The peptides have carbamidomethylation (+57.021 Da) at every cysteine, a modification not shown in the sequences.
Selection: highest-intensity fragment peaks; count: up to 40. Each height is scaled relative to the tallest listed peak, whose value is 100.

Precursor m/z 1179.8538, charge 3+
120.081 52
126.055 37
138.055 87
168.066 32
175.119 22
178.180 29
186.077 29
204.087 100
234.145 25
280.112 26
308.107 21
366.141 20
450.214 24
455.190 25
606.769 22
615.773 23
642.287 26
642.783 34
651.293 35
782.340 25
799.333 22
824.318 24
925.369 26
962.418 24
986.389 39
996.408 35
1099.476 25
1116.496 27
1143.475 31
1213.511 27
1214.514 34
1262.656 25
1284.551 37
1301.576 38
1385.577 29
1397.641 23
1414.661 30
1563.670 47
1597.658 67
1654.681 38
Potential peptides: {"QTFTGHESDINAICFFPKGN(deam)AFATGSDDATCR(cit)": 0.20, "QTFTGHESDINAICFFPKGN(deam)AFATGSDDATCR selected as M+1": 0.10}
Measured neutral mass: 3536.540 Da
Peak identities under the best match:
120.081  Imm-F
986.389  b9-NH3
1301.576  b12
1284.551  b12-NH3
651.293  b12^2+
1214.514  b11-NH3 13C
642.783  b12-NH3^2+
1414.661  b13
1116.496  b10
1213.511  b11-NH3
642.287  b12-H2O^2+
1099.476  b10-NH3
615.773  b11^2+
1397.641  b13-NH3
606.769  b11-H2O^2+

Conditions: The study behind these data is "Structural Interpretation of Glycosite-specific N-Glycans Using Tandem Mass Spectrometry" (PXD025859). The sample: organism: Mus musculus; material: brain; treatment: untreated; extract: MAX glycopeptide enrichment. Enzyme: trypsin. Mass spectrometer Orbitrap Fusion Lumos, fragmentation HCD.